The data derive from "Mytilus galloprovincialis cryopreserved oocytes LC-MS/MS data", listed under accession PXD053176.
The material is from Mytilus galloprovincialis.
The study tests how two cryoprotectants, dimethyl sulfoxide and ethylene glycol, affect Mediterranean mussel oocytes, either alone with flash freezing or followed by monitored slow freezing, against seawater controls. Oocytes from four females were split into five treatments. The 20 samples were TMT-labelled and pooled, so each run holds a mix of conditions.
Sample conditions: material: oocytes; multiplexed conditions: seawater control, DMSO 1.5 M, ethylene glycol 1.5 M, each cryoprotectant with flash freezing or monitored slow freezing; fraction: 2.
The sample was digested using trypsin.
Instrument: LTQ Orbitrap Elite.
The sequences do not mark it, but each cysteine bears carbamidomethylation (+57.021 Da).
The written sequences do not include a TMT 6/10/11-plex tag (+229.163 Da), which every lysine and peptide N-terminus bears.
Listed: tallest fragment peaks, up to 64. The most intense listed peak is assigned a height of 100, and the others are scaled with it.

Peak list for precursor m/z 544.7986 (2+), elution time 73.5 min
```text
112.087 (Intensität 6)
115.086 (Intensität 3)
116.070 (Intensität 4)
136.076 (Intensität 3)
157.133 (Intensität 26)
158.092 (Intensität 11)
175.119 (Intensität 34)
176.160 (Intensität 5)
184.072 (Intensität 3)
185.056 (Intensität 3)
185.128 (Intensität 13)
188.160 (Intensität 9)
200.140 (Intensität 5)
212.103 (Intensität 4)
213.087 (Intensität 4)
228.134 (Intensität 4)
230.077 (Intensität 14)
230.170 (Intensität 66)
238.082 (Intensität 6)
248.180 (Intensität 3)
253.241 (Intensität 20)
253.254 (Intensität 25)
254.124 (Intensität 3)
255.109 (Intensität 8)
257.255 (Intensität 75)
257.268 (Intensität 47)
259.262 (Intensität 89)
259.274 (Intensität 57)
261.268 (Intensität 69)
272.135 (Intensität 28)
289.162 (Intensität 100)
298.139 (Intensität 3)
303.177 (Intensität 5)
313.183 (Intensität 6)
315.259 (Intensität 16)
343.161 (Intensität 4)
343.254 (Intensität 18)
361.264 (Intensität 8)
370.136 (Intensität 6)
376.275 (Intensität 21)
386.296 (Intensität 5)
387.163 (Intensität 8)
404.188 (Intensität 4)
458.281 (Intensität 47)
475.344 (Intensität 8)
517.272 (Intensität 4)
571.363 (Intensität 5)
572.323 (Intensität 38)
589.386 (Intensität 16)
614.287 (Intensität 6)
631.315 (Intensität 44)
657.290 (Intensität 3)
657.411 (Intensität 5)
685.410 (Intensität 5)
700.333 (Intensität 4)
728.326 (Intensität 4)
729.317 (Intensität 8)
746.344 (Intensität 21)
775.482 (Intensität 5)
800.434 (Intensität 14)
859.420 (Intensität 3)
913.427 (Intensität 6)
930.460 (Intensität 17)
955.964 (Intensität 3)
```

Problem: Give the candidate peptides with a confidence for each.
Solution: LDNIDNR (confident)

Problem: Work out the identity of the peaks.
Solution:
* 112.087 = Imm-R-NH3
* 158.092 = y1-NH3+
* 175.119 = y1+
* 230.170 = tag ion
* 272.135 = y2-NH3+
* 289.162 = y2+
* 315.259 = a1+
* 343.161 = int(DNI)
* 343.254 = b1+
* 387.163 = y3-NH3+
* 404.188 = y3+
* 458.281 = b2+
* 517.272 = y4+
* 572.323 = b3+
* 614.287 = y5-NH3+
* 631.315 = y5+
* 657.411 = a4+
* 685.410 = b4+
* 728.326 = y6-H2O+
* 729.317 = y6-NH3+
* 746.344 = y6+
* 800.434 = b5+

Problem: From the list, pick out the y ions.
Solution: y1, y2, y3, y4, y5 and y6.

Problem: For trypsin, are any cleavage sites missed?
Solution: Count: 0.